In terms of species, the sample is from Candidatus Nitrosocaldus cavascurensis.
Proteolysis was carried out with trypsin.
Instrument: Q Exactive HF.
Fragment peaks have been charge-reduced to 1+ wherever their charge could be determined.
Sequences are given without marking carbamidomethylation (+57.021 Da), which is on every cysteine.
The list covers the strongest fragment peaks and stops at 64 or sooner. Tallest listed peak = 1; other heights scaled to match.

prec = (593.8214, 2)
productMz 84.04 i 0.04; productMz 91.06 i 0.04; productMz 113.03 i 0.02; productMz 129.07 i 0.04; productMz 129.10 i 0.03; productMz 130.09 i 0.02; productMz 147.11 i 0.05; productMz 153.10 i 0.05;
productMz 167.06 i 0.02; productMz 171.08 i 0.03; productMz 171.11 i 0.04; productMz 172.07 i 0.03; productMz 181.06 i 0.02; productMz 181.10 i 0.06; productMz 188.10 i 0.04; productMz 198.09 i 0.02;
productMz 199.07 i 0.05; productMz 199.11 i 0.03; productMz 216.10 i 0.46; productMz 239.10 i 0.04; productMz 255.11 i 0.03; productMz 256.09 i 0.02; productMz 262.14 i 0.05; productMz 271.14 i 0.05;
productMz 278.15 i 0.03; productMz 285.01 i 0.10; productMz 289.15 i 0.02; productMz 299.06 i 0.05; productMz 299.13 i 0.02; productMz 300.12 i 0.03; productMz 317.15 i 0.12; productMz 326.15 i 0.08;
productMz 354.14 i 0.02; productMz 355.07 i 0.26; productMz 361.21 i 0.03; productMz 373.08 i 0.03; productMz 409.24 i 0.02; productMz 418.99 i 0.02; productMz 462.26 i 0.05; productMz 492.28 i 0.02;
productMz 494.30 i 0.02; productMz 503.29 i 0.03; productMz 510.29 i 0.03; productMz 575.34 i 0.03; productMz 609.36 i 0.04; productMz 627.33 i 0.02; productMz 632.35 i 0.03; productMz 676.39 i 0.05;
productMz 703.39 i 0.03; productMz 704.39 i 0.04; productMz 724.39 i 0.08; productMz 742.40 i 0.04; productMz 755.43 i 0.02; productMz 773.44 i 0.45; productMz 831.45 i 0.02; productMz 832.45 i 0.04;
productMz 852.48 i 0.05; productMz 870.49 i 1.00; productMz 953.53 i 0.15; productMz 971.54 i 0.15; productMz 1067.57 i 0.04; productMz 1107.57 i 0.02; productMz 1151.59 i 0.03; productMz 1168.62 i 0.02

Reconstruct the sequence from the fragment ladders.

The precursor ion (m/z 593.8214, charge 2+) has a neutral mass of 1185.628 Da.

Reading the y ions from the C-terminus, with water plus a proton (19.018) as the start:
y1 147.11: +128.09 = K
y2 262.14: +115.03 = D
y3 361.21: +99.07 = V
y4 462.26: +101.05 = T
y5 575.34: +113.08 = L/I
y6 676.39: +101.05 = T
y7 773.44: +97.05 = P
y8 870.49: +97.05 = P
y9 971.54: +101.05 = T
Subtracting the last y ion from MH+: 215.10 = perhaps N + T, or Q + S (order unknown)

The b ladder begins at 1.007 (a proton) and is read from the N-terminus:
b2 216.10: +215.09 = perhaps N + T, or Q + S (order unknown)
b3 317.15: +101.05 = T

The steps fix [215.09]TPPTLTVDK, where a mass stands for residues that they leave open. Leu and Ile weigh the same, so both are written L.

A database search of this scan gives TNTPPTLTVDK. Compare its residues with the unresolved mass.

The gap of 215.09 is TN, calculated 215.091.
Whole peptide: calculated 1185.624 Da, measured 1185.628.

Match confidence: 0.99
Ions assigned: y1-H2O at 129.10, y1-NH3 at 130.09, y1 at 147.11, internal-TP-CO at 171.11, internal-TP-H2O at 181.10, a2 at 188.10, b2-H2O at 198.09, b2-NH3 at 199.07, internal-TP at 199.11, b2 at 216.10, y2 at 262.14, a3 at 289.15, b3-H2O at 299.13, b3-NH3 at 300.12, b3 at 317.15, y3 at 361.21, internal-PPTL at 409.24, y4 at 462.26, internal-PPTLT at 510.29, y5 at 575.34, internal-PPTLTV at 609.36, internal-PTLTVD at 627.33, y6 at 676.39, y7-H2O at 755.43, y7 at 773.44, y8-H2O at 852.48, y8 at 870.49, y9-H2O at 953.53, y9 at 971.54, y10-H2O at 1067.57